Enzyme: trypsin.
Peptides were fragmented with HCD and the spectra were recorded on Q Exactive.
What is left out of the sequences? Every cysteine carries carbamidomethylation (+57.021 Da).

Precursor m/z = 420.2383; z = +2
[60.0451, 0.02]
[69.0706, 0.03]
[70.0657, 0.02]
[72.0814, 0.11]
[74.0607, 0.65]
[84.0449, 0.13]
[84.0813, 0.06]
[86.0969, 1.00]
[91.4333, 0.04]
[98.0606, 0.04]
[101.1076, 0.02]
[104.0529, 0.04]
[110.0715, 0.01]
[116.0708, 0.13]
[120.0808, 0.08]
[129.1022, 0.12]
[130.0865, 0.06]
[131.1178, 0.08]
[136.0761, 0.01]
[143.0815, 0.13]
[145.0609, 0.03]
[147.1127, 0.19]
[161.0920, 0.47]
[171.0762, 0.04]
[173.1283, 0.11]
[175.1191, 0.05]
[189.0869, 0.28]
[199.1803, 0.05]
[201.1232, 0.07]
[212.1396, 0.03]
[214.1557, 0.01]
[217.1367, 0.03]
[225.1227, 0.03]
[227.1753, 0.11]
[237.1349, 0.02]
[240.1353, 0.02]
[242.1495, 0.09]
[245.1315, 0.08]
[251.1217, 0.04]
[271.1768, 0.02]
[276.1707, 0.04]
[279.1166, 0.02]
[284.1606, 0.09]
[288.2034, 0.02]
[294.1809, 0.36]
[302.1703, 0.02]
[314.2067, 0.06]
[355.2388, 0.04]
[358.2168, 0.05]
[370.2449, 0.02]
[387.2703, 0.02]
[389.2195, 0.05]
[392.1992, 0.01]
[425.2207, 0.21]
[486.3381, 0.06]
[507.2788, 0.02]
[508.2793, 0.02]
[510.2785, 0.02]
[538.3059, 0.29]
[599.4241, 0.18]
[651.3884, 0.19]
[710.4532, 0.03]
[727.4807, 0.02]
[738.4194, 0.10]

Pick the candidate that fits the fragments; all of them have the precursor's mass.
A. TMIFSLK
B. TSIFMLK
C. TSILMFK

C

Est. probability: 99%
Assignments:
| m/z | ion |
|---|---|
| 147.11 | y1 |
| 294.18 | y2 |
| 425.22 | y3 |
| 538.31 | y4 |
| 651.39 | y5 |
| 738.42 | y6 |
| 189.09 | b2 |
| 302.17 | b3 |
| 129.10 | y1-H2O |
| 130.09 | y1-NH3 |
| 276.17 | y2-H2O |
| 171.08 | b2-H2O |
| 284.16 | b3-H2O |
| 74.06 | a1 |
| 161.09 | a2 |
| 173.13 | int(SI-CO) |
| 199.18 | int(IL-CO) |
| 201.12 | int(SI) |
| 217.14 | int(LM-CO) |
| 227.18 | int(IL) |
| 245.13 | int(LM) |
| 251.12 | int(MF-CO) |
| 279.12 | int(MF) |
| 314.21 | int(SIL) |
| 358.22 | int(ILM) |
| 392.20 | int(LMF) |
| 60.05 | imm S |
| 84.08 | imm K-NH3 |
| 86.10 | imm L/I |
| 101.11 | imm K |
| 104.05 | imm M |
| 120.08 | imm F |